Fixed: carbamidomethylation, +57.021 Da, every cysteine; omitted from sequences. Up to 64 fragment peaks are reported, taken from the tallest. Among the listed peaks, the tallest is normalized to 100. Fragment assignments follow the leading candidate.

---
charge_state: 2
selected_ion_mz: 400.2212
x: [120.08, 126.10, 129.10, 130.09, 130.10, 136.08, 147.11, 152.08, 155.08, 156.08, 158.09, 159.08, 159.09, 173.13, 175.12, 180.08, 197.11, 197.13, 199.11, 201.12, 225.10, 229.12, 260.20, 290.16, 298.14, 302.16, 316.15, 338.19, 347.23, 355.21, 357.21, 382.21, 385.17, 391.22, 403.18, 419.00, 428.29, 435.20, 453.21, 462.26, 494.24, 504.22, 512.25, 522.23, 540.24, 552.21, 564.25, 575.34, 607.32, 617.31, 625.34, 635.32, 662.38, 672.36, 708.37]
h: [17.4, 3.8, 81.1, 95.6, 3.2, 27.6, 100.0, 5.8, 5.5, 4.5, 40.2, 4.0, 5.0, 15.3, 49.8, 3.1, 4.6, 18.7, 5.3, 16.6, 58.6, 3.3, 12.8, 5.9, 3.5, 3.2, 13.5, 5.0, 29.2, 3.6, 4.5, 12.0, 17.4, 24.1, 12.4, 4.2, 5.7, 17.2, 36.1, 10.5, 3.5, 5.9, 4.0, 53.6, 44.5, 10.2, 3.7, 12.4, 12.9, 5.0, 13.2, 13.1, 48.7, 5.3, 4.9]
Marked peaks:
y1	147.11
y2	260.20
y3	347.23
y4	462.26
y5	575.34
y6	662.38
b2	225.10
b3	338.19
b4	453.21
b5	540.24
y1-H2O	129.10
y1-NH3	130.09
b4-H2O	435.20
b5-H2O	522.23
b6-H2O	635.32
a2	197.11
a5	512.25
precursor-H2O++	391.22
internal SL-CO	173.13
internal SL	201.12
internal LD	229.12
internal SLD-H2O	298.14
internal SLD	316.15
internal SLDS	403.18
Top candidate: HSLDSIK, 0.75 / HSLDSLK, 0.20
The I/L forms fit the peaks equally well.

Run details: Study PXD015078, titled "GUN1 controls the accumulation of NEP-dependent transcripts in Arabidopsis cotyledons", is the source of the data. Sample source (organism): Arabidopsis thaliana. Sample details: strain: Col-0; genotype: wild type; material: seedlings (cotyledons); treatment: lincomycin; time: 6 days after sowing; extract: soluble protein fraction. Digestion was done with trypsin. The instrument in this experiment was Q Exactive.